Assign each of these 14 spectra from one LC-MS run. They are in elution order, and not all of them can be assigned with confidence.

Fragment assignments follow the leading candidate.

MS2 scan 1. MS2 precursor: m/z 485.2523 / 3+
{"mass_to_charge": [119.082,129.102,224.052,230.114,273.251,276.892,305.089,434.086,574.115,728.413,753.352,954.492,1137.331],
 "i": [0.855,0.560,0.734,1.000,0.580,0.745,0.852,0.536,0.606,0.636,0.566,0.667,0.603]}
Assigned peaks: 728.413 is y_7 | 954.492 is y_9 +PE | 230.114 is b_2 +TQ | 129.102 is y_1-H2O
Putative peptide: TQVGNPEGANKPNK (60%) or anything else (40%)

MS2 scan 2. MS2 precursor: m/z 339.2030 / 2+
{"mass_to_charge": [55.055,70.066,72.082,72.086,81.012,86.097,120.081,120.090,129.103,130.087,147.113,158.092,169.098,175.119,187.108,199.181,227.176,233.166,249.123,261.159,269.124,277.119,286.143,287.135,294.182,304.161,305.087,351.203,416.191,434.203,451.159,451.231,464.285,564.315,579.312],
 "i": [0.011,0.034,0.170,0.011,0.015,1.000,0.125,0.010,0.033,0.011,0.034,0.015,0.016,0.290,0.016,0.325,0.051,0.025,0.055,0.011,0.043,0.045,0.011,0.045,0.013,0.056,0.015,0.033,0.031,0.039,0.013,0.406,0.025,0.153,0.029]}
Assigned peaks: 147.113 is y_1 +K | 294.182 is y_2 +F | 351.203 is y_3 +G | 464.285 is y_4 +L | 261.159 is y_5(2+) +G | 130.087 is y_1-NH3 | 129.103 is a_2 | 72.082 is imm. V | 86.097 is imm. L/I | 120.081 is imm. F
Putative peptide: GVGLGFK (85%) or anything else (15%)

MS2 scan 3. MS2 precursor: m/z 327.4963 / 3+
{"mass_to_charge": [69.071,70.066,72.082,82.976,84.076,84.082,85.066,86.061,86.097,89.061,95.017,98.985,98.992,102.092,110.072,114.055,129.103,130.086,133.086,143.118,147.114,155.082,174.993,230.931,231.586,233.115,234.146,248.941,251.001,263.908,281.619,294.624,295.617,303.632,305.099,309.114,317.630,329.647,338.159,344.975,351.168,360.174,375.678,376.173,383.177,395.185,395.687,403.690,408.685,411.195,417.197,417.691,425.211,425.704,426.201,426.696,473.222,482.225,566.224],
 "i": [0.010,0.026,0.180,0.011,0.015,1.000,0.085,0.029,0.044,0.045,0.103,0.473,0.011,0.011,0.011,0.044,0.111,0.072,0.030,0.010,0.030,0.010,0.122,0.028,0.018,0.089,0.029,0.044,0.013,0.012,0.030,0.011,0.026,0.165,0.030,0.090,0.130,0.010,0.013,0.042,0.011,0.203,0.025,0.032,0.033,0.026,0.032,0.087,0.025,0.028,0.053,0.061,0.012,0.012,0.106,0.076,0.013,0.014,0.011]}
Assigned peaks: no assignments
Putative peptide: no reliable match

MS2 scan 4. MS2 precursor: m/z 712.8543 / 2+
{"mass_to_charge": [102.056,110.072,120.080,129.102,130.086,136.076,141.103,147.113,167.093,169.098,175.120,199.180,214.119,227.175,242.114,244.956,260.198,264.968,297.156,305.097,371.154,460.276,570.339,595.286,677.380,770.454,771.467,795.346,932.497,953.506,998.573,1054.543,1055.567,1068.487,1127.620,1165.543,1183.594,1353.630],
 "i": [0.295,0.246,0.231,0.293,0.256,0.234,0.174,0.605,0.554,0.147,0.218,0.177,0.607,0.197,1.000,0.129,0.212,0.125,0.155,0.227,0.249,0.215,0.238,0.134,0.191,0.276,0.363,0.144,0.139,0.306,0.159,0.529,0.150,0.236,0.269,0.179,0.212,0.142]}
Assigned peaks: no assignments
Putative peptide: unknown

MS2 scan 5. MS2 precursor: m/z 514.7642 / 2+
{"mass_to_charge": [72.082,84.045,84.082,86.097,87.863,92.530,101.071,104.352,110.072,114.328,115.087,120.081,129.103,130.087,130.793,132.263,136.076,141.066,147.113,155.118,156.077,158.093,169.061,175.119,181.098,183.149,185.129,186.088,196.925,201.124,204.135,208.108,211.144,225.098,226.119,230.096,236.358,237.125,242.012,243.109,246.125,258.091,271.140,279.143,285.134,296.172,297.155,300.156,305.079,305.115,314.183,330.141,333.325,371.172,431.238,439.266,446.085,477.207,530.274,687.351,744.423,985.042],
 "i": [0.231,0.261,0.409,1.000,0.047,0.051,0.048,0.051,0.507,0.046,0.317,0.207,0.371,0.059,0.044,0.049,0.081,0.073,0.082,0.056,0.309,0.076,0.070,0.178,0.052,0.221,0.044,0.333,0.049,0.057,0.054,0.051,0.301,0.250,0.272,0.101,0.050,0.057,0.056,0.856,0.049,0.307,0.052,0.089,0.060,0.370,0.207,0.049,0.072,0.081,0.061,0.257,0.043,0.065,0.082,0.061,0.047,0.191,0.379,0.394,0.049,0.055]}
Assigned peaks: no assignments
Putative peptide: no peptide assigned

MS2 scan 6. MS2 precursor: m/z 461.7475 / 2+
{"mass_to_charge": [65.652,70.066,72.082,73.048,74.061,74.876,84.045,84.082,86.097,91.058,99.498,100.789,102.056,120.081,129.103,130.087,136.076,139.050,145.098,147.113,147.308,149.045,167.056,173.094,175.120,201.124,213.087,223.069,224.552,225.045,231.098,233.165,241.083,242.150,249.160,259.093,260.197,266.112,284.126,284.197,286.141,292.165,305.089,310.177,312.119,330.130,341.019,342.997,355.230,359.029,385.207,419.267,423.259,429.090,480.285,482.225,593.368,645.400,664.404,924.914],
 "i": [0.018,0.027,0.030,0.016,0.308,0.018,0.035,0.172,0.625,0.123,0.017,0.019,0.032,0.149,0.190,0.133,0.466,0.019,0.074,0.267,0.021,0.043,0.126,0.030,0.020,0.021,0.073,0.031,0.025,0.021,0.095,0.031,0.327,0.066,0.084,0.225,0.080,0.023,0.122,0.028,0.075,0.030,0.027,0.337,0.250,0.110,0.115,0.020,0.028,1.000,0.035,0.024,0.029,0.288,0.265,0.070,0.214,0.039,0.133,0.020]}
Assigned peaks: no assignments
Putative peptide: no confident match

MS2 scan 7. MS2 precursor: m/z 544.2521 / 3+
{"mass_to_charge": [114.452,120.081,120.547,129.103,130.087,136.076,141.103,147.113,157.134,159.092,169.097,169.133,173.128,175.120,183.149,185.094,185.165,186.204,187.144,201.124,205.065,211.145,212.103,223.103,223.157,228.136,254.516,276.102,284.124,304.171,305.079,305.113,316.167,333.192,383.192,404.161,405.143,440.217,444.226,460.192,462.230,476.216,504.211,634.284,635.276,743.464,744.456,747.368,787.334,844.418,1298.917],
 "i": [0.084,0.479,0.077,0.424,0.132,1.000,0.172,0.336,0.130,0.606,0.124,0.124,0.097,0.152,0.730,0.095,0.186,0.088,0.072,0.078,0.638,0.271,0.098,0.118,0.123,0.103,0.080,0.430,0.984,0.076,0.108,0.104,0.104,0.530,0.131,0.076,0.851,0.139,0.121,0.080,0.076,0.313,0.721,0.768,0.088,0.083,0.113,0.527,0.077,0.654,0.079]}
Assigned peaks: no assignments
Putative peptide: no peptide assigned

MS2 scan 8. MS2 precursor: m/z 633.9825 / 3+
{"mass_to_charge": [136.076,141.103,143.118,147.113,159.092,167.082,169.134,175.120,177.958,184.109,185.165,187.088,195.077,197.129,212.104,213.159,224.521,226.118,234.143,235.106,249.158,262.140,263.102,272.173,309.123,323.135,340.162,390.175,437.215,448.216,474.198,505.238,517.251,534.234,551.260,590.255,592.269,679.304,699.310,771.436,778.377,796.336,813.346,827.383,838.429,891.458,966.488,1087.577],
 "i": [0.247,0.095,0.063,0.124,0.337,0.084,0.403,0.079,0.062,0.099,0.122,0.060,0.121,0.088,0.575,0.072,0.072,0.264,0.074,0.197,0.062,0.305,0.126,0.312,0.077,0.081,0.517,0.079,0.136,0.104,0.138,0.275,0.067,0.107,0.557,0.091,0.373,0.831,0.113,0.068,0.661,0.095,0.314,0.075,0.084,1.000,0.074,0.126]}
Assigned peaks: no assignments
Putative peptide: unassigned

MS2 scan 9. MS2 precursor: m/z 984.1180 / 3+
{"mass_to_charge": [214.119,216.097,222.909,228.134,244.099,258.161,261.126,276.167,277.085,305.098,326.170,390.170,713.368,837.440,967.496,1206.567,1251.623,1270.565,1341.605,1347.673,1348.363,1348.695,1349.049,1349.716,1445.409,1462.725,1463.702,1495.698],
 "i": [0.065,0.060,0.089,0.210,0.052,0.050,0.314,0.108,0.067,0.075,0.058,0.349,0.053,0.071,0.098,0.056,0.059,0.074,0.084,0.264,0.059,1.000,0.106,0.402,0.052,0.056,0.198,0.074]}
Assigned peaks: no assignments
Putative peptide: none found

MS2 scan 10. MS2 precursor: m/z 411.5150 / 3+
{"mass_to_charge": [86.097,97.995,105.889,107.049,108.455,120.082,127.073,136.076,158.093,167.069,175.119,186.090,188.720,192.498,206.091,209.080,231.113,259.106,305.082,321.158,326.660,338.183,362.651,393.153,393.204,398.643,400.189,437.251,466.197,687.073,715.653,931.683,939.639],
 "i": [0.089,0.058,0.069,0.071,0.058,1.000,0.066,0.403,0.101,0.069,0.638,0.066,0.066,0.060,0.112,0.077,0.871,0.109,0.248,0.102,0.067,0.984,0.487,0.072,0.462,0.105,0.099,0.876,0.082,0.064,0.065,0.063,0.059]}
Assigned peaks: 175.119 is y_1 +R | 338.183 is y_2 +Y | 437.251 is y_3 +V | 393.204 is y_6(2+) +FSN | 158.093 is y_1-NH3 | 321.158 is y_2-NH3 | 120.082 is imm. F | 136.076 is imm. Y
Putative peptide: M[+15.9949]GDGAFSNVYR (30%) or anything else (70%)

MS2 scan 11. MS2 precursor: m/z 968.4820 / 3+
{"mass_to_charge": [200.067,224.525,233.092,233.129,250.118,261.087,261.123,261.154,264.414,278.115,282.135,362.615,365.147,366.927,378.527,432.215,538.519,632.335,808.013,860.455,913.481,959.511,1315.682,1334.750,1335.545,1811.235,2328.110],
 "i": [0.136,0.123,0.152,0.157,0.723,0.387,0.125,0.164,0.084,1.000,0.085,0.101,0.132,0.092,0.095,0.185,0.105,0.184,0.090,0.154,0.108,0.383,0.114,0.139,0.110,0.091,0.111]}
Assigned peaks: no assignments
Putative peptide: unidentified

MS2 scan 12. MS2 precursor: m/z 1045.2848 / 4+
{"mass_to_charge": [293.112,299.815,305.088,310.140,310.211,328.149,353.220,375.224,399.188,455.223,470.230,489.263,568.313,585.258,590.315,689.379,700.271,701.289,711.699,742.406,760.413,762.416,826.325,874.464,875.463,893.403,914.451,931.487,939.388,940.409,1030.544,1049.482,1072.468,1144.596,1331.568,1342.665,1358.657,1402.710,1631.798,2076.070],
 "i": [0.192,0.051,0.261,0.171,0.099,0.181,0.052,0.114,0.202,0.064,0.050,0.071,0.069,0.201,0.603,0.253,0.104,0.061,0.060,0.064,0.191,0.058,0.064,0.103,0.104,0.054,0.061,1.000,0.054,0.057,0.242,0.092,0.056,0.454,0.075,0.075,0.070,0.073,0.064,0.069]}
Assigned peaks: no assignments
Putative peptide: no peptide assigned

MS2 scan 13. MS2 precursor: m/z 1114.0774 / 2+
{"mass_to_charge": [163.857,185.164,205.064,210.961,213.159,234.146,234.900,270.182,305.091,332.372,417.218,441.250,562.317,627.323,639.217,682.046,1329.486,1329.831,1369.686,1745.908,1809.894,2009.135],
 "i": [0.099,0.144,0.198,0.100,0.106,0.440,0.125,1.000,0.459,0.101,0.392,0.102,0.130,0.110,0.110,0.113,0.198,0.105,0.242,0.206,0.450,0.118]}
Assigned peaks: no assignments
Putative peptide: no reliable match

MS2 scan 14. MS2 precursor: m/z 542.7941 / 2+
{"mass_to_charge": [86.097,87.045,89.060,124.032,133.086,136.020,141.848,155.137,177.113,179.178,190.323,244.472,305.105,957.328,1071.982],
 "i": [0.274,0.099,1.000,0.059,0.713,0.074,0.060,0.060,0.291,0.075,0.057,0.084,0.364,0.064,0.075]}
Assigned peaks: no assignments
Putative peptide: unidentified

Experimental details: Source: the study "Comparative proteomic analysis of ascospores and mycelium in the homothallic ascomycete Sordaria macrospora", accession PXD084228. Organism(s): Sordaria macrospora. Sample details: genotype: wild type; medium: SWG medium. Proteolysis was carried out with trypsin. Fragmentation: HCD; instrument: Q Exactive HF.